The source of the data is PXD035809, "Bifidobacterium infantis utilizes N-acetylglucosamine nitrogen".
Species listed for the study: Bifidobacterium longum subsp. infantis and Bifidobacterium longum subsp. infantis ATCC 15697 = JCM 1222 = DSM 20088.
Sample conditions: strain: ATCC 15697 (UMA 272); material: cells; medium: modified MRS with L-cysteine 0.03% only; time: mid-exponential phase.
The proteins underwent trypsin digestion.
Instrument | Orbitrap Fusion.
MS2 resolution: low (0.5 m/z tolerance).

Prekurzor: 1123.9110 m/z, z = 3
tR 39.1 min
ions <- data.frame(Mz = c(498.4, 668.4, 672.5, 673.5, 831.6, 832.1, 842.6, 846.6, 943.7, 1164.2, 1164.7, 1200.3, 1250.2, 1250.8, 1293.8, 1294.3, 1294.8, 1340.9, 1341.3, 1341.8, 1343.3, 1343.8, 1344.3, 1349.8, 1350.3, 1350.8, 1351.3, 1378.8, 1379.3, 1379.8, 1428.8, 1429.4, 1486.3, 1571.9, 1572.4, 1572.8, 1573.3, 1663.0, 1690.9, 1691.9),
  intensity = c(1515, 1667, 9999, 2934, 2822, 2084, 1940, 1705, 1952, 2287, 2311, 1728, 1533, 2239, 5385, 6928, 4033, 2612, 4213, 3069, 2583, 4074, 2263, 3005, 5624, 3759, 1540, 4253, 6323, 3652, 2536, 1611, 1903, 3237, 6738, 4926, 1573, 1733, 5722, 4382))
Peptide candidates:
  QVTADVAVSTASSLLHVPFSTEGETGIPAEDLK	very likely
Mods: none; Formula: C147H237N37O53; Mass error: +3.7 ppm; Matched intensity: 44%; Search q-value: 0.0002; From protein: 5-methyltetrahydropteroyltriglutamate--homocysteine methyltransferase (metE, B7GRV8); Residues: 320-352; Organism: Bifidobacterium longum; Precursor neutral mass: 3368.711 Da
Fragment annotation: 672.5 -> y6; 1690.9 -> y16; 1293.8 -> y25 2+; 1691.9 -> y16 iso1; 1378.8 -> y27 2+; 1571.9 -> y31 2+; 1349.8 -> b27 2+; 673.5 -> y6 iso1; 831.6 -> b17-H2O 2+; 1340.9 -> b27-H2O 2+; 1343.3 -> y26 2+; 1164.2 -> y22 2+; 943.7 -> y9; 842.6 -> y8; 1663.0 -> b17-NH3; 668.4 -> b7-NH3; 1250.2 -> y24 2+; 498.4 -> b5-NH3